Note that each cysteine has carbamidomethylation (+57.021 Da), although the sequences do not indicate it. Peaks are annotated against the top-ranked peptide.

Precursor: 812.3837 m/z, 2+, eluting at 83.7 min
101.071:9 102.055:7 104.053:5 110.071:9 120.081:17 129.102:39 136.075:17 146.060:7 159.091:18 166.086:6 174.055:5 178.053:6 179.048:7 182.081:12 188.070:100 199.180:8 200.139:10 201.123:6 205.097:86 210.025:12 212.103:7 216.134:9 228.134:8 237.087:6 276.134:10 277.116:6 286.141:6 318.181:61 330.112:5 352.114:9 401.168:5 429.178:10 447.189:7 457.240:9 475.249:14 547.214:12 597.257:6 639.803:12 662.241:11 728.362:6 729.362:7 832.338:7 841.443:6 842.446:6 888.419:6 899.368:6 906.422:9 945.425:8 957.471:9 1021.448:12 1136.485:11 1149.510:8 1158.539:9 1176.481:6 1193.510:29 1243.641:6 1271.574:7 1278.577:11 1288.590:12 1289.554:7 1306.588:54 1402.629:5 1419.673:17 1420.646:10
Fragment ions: 136.075 -> immonium Y, 159.091 -> immonium W, 200.139 -> internal KA, 205.097 -> y1, 212.103 -> internal PN, 216.134 -> b2, 286.141 -> internal STP, 318.181 -> y2, 401.168 -> internal DN(deam)GI, 457.240 -> b5-H2O, 475.249 -> b5, 547.214 -> internal PNGYD, 597.257 -> b12++, 662.241 -> internal PNGYDN(deam), 888.419 -> b9-H2O, 906.422 -> b9, 1021.448 -> b10, 1136.485 -> b11, 1149.510 -> y10, 1176.481 -> b12-NH3, 1193.510 -> b12, 1288.590 -> b13-H2O, 1289.554 -> b13-NH3, 1306.588 -> b13, 1402.629 -> b14-NH3, 1419.673 -> b14
Putative IDs: {"SKASTPNGYDN(deam)GIIW": "95%"}
Modified residues: deamidation on N11; Formula: C72H106N18O25; Mass error: -3.0 ppm; Bonds covered: 8 of 14; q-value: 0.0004; Neutral mass: 1622.753 Da; Stretches of unproven order: S1-K2, A3-T5, P6-Y9

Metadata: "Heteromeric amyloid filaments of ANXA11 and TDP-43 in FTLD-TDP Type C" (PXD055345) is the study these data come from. The sample comes from Homo sapiens. Experimental condition: material: prefrontal cortex, sarkosyl-insoluble filament extract; clinical group: FTLD-TDP type C; extract: sarkosyl-insoluble, chymotrypsin digest; fraction: 2. Digestion protease: chymotrypsin. For these measurements the instrument was Q Exactive Plus and fragmentation was done by HCD.